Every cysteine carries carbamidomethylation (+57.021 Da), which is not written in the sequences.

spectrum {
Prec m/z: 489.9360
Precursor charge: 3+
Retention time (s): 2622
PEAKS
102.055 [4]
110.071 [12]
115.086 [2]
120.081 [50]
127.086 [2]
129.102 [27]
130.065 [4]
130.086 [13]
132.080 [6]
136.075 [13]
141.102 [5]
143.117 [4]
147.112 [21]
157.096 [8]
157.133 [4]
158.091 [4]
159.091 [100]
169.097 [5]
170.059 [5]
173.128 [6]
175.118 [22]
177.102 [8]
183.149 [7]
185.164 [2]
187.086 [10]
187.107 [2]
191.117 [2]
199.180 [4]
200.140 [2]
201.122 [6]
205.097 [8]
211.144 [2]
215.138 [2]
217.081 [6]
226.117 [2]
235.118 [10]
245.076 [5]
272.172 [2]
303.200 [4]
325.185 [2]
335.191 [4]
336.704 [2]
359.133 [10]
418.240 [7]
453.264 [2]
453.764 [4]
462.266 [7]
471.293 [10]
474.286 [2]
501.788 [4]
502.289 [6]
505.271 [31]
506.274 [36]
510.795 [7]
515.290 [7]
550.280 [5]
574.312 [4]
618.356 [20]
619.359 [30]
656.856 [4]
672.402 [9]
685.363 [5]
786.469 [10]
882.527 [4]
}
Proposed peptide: VGFGSPHTLTPAGVK
Posterior probability: 99%
Mods: none
Calculated monoisotopic mass: 1466.7882 Da
Precursor mass error: -1.4 ppm
Matched intensity: 29%
Backbone bonds with an ion: 7 of 14
Measured neutral mass: 1466.786 Da
Residues whose order the peaks leave open: V1-G2, F3-S5, T8-T10, P11-A12, G13-V14
Peak annotations:
120.081,immonium F
129.102,a(2)
147.112,y(1)
130.086,y(1)-NH3
110.071,immonium H
786.469,y(8)
471.293,y(5)
157.096,b(2)
510.795,y(10)^2+
462.266,y(9)^2+
574.312,y(12)-NH3^2+
501.788,y(10)-H2O^2+
303.200,y(3)
453.264,y(9)-H2O^2+
226.117,internal PAG
325.185,internal PAGV
Likely co-fragmented peptide: DGWLSATAR, charge 2, m/z 488.75; its peaks: y(1) 175.118, b(3) 359.133, y(4) 418.240, y(5) 505.271, y(6) 618.356

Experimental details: Sampled organism(s): Phaeocystis antarctica. Digest: trypsin. MS used: Q Exactive.